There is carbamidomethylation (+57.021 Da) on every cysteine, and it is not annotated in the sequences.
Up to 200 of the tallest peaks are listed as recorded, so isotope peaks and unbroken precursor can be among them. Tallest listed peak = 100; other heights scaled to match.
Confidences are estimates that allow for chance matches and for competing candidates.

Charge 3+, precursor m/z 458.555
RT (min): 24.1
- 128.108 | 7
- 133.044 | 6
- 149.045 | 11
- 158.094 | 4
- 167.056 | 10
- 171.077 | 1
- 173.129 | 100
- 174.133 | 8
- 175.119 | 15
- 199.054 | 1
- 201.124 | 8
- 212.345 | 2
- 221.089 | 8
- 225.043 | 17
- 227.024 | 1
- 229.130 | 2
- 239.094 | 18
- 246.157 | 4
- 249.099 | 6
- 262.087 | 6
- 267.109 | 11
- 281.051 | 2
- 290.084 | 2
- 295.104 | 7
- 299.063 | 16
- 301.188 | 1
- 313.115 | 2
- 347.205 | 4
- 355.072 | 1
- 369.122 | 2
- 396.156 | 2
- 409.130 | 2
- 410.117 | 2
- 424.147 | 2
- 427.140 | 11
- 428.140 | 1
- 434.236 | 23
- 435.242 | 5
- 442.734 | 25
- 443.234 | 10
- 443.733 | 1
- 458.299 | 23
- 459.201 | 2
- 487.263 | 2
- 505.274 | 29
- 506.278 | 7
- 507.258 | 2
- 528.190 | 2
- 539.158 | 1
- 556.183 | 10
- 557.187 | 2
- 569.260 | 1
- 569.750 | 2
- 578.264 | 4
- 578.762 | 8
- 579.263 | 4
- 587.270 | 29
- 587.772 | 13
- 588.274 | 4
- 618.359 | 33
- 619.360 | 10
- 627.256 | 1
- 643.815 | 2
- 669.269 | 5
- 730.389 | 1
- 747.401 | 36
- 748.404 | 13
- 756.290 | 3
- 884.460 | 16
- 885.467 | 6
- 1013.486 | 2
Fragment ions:
175.12: y1
246.16: y2
347.21: y3
434.24: y4
505.27: y5
618.36: y6
747.40: y7
884.46: y8
442.73: y8++
507.26: y9++
587.27: y10++
643.82: y11++
201.12: b2
627.26: b5
158.09: y1-NH3
229.13: y2-NH3
487.26: y5-H2O
578.26: y10-H2O++
578.76: y10-NH3++
173.13: a2
249.10: int(EH-H2O)
262.09: int(CE-CO)
267.11: int(EH)
290.08: int(CE)
409.13: int(CEH-H2O)
427.14: int(CEH)
556.18: int(CEHE)
133.04: imm. C(cam)
174.13: a2 isotope
428.14: int(CEH) isotope
435.24: y4 isotope
443.23: y8++ isotope
443.73: y8++ 2nd isotope
506.28: y5 isotope
557.19: int(CEHE) isotope
579.26: y10-NH3++ isotope
587.77: y10++ isotope
588.27: y10++ 2nd isotope
619.36: y6 isotope
748.40: y7 isotope
885.47: y8 isotope
Assignment: SLCEHELASTAR, confident, 99%
Calculated monoisotopic mass: 1372.6405 Da
From protein: Phosphoglycerate kinase (pgk, Q9L560)
Protein positions: 236-247
Species: Brucella abortus
Measured neutral mass: 1372.643 Da
Stretches of unproven order: none

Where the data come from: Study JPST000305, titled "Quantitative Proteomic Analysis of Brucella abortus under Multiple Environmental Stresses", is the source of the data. The biological source of the sample is Brucella abortus. Sample conditions: strain: 104-M; material: cells. Proteins were proteolysed with trypsin. Tandem mass spectra were obtained on Q Exactive.